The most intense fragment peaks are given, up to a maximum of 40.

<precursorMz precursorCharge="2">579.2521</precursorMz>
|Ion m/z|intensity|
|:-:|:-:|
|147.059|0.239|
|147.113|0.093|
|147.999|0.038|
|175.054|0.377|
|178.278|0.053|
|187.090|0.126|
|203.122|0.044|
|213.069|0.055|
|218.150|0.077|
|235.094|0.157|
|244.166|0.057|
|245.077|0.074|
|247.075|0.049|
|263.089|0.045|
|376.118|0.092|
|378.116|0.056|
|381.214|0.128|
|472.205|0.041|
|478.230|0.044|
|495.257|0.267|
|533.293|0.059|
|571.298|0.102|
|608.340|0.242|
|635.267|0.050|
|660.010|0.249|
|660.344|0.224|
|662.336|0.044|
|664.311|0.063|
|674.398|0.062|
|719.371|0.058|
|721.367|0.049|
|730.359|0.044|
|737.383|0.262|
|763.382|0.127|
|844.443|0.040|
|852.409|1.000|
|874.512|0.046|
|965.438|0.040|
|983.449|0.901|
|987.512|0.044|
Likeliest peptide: (+43.01)-MMDEINYAK
How sure: strong
Mods: carbamylation on the N-terminus | Calculated monoisotopic mass: 1156.4893 Da | Share of listed intensity explained: 68% | Bond coverage: 8 of 8 | Measured neutral mass: 1156.490 Da
Peak identities:
- 852.409: y7
- 983.449: y8
- 175.054: b1
- 495.257: y4
- 737.383: y6
- 608.340: y5
- 147.059: a1
- 381.214: y3
- 147.113: y1
- 376.118: MDE internal
- 218.150: y2
- 245.077: DE internal
- 719.371: y6-H2O
- 247.075: MD internal
- 478.230: y4-NH3
- 472.205: DEIN internal
- 965.438: y8-H2O

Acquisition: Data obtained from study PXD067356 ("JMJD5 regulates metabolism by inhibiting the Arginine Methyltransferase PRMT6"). The study's record names Homo sapiens and Mus musculus. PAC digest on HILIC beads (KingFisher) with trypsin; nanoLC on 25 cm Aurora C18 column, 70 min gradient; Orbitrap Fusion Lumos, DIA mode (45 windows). The sample: genotype: JMJD5 wild type. The proteins had been digested by trypsin. Data were collected with HCD fragmentation on Orbitrap Fusion Lumos.